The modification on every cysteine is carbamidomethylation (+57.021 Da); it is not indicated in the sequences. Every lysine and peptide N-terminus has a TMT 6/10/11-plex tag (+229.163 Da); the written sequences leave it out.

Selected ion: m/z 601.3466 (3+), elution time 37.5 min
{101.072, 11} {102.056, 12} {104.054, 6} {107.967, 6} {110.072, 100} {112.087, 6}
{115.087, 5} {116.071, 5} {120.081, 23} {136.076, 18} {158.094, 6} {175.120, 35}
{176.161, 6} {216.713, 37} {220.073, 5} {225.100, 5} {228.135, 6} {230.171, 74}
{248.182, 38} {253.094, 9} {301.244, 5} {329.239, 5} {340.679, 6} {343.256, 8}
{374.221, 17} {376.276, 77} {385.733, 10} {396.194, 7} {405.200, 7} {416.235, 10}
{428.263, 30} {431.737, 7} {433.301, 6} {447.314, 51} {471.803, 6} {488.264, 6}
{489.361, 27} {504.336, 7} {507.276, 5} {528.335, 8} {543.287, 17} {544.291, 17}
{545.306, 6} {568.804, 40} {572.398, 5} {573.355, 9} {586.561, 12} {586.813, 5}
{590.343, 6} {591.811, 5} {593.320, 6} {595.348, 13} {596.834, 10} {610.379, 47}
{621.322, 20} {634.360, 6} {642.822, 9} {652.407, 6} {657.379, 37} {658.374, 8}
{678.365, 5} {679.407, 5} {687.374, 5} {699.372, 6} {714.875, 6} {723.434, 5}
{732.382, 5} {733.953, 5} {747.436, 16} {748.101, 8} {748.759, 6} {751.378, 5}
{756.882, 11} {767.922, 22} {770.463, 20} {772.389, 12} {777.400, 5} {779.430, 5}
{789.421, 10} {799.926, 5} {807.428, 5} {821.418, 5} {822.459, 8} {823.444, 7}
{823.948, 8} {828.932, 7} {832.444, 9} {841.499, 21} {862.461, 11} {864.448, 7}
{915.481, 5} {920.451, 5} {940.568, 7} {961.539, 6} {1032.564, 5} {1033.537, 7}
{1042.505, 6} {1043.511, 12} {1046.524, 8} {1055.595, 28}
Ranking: {"ADQLIAVDHYAK": "very strong"}
Calculated monoisotopic mass: 1801.0140 Da; Bond coverage: 10 of 11; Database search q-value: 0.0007; Neutral mass: 1801.018 Da; Residues whose order the peaks leave open: A1-D2
Identified fragments:
110.072: imm(H)
376.276: y1
230.171: cleaved tag
447.314: y2
610.379: y3
657.379: b4
1055.595: b8
841.499: b6
770.463: b5
136.076: imm(Y)
374.221: y4++
544.291: b3
747.436: y4
595.348: precursor-H2O+++
862.461: y5
101.072: imm(Q)
596.834: b9++
416.235: b2
431.737: y5++
940.568: b7
961.539: y6
1032.564: y7
678.365: b10++

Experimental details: The sample under study is from Rattus norvegicus. The sample: material: adenohypophysis; multiplexed conditions: negative control and GnRH (gonadorelin) treated. Digested with trypsin. Instrument used: Q Exactive HF. Fragmentation used: HCD.